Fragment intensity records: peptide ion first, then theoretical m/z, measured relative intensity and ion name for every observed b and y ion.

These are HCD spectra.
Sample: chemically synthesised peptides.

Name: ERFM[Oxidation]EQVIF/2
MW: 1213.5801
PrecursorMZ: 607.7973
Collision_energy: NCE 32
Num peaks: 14
166.086 23 y1
279.170 21 y2
286.151 3 b2
290.631 1 b4(2+)
355.152 6 b5(2+)
419.182 20 b6(2+)
433.219 1 b3
468.716 10 b7(2+)
525.258 1 b8(2+)
580.255 10 b4
709.297 17 b5
837.356 62 b6
936.424 100 b7
1049.508 14 b8

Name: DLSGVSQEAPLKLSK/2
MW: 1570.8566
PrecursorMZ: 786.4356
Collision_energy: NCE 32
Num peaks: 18
147.113 55 y1
229.118 53 b2
234.145 41 y2
316.150 14 b3
347.229 27 y3
373.172 33 b4
472.240 22 b5
475.324 22 y4
550.819 27 y10(2+)
559.272 18 b6
628.864 15 y12(2+)
672.380 35 y13(2+)
685.461 56 y6
756.498 41 y7
885.540 25 y8
1013.599 19 y9
1100.631 100 y10
1256.721 18 y12

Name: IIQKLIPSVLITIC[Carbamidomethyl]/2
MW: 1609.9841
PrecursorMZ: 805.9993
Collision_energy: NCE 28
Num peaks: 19
179.048 100 y1
227.175 18 b2
292.133 51 y2
355.234 11 b3
393.180 27 y3
483.329 21 b4
496.829 27 b9(2+)
506.264 7 y4
553.371 22 b10(2+)
596.413 44 b5
619.348 5 y5
660.437 12 b12(2+)
709.497 92 b6
893.582 8 b8
902.502 14 y8
992.650 70 b9
1105.734 42 b10
1218.818 13 b11
1319.866 6 b12

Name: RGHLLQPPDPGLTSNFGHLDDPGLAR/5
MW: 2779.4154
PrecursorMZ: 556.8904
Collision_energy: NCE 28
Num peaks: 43
175.119 6 y1
232.640 3 b4(2+)
246.156 4 y2
257.161 9 y5(2+)
268.161 6 b7(3+)
289.182 10 b5(2+)
338.854 2 b9(3+)
351.189 10 b3
353.211 56 b6(2+)
371.205 6 b10(3+)
390.212 3 b11(3+)
401.738 14 b7(2+)
416.262 9 y4
427.907 2 b12(3+)
461.589 5 b13(3+)
464.273 12 b4
466.897 2 y13(3+)
497.259 8 y9(2+)
500.579 7 y14(3+)
507.778 71 b9(2+)
513.314 81 y5
525.770 13 y10(2+)
556.304 7 b10(2+)
584.815 100 b11(2+)
589.632 20 y17(3+)
599.304 21 y11(2+)
628.341 12 y6
641.357 15 b12(2+)
656.326 30 y12(2+)
692.676 4 y20(3+)
699.842 53 y13(2+)
705.415 85 b6
743.368 12 y7
750.365 69 y14(2+)
806.908 10 y15(2+)
835.418 9 y16(2+)
856.438 10 y24(3+)
856.452 10 y8
875.445 6 y25(3+)
883.945 4 y17(2+)
1014.548 9 b9
1050.533 5 y10
1168.622 3 b11

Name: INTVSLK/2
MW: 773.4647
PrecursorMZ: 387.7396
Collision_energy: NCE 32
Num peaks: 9
147.113 36 y1
228.134 16 b2
260.197 22 y2
329.182 4 b3
347.229 73 y3
446.297 27 y4
515.282 3 b5
547.345 49 y5
661.388 100 y6

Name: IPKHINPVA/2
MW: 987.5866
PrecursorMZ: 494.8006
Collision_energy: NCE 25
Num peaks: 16
189.123 1 y2
211.144 3 b2
286.176 22 y3
339.239 1 b3
352.216 5 b6(2+)
400.219 6 y4
400.742 43 b7(2+)
438.259 36 y8(2+)
450.277 100 b8(2+)
476.298 2 b4
589.382 6 b5
650.362 2 y6
703.425 27 b6
778.457 7 y7
800.478 1 b7
875.510 13 y8